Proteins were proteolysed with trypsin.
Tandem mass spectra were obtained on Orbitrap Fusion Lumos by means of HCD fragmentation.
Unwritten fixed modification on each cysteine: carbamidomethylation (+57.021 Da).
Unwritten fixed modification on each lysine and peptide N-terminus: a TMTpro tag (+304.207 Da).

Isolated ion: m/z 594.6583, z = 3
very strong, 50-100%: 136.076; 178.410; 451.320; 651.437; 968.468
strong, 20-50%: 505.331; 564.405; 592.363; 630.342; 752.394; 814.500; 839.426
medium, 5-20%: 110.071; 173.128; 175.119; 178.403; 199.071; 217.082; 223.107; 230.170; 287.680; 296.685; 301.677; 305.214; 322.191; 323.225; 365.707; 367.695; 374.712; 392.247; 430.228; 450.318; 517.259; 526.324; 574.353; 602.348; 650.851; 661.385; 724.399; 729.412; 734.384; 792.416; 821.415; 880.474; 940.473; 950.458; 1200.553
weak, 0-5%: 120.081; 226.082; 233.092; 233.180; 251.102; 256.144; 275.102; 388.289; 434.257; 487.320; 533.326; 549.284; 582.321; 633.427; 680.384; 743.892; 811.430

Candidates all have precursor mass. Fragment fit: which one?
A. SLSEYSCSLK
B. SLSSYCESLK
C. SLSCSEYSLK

C
A count of matched b and y ions gives 6 for A, 6 for B and 10 for C.

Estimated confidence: high
Annotation:
451.320  y1
968.468  b6
136.076  imm(Y)
651.437  y3
564.405  y2
505.331  b2
752.394  b4
592.363  b3
814.500  y4
839.426  b5
821.415  b5-H2O
392.247  b1
574.353  b3-H2O
940.473  a6
1200.553  b8-H2O
305.214  tag ion
199.071  internal SE-H2O
217.082  internal SE
950.458  b6-H2O
734.384  b4-H2O
724.399  a4
223.107  internal YS-CO
251.102  internal YS
633.427  y3-H2O
811.430  a5
487.320  b2-H2O
233.092  internal YS-H2O